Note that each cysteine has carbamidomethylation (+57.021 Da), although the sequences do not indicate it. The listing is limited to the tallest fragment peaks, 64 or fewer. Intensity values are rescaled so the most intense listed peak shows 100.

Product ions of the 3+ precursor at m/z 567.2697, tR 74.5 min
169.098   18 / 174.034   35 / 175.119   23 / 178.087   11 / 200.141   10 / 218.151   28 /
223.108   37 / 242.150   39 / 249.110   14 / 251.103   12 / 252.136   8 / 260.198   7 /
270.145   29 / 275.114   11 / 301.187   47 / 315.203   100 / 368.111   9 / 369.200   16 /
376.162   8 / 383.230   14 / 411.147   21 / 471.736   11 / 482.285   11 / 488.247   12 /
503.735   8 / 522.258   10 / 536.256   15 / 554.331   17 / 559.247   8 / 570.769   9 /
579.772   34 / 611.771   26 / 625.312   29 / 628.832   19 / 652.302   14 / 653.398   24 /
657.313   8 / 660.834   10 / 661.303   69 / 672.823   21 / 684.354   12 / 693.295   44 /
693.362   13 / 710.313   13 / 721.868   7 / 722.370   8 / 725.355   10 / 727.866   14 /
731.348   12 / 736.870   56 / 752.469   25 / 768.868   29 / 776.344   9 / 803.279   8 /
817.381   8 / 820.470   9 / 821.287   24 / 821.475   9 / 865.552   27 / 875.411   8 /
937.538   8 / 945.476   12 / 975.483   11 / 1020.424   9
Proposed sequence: YSEM(+15.99)VVPILSPDPAK with a calcium ion in place of two protons (+37.947 Da) (unlocalised)
Match probability: 30%
Other possibilities: something unlisted 70%
Measured neutral mass: 1698.787 Da
Marked peaks:
169.098   18 ? / 174.034   35 ? / 175.119   23 ? / 178.087   11 ? / 200.141   10 y2-H2O / 218.151   28 y2 /
223.108   37 a2 / 242.150   39 ? / 249.110   14 ? / 251.103   12 b2 / 252.136   8 ? / 260.198   7 ? /
270.145   29 ? / 275.114   11 ? / 301.187   47 ? / 315.203   100 y3 / 368.111   9 ? / 369.200   16 ? /
376.162   8 ? / 383.230   14 ? / 411.147   21 ? / 471.736   11 ? / 482.285   11 ? / 488.247   12 y9 2+ /
503.735   8 ? / 522.258   10 ? / 536.256   15 ? / 554.331   17 ? / 559.247   8 ? / 570.769   9 ? /
579.772   34 ? / 611.771   26 ? / 625.312   29 ? / 628.832   19 y12-CH4SO 2+ / 652.302   14 ? / 653.398   24 ? /
657.313   8 ? / 660.834   10 y12 2+ / 661.303   69 ? / 672.823   21 ? / 684.354   12 ? / 693.295   44 ? /
693.362   13 ? / 710.313   13 ? / 721.868   7 ? / 722.370   8 ? / 725.355   10 y13 2+ / 727.866   14 ? /
731.348   12 ? / 736.870   56 y14-CH4SO 2+ / 752.469   25 ? / 768.868   29 y14 2+ / 776.344   9 ? / 803.279   8 ? /
817.381   8 ? / 820.470   9 ? / 821.287   24 ? / 821.475   9 ? / 865.552   27 ? / 875.411   8 ? /
937.538   8 ? / 945.476   12 ? / 975.483   11 y9 / 1020.424   9 ?

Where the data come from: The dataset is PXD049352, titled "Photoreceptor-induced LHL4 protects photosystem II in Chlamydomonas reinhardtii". This one is from Chlamydomonas reinhardtii. Protease used: trypsin. Spectra were acquired on Orbitrap Exploris 480.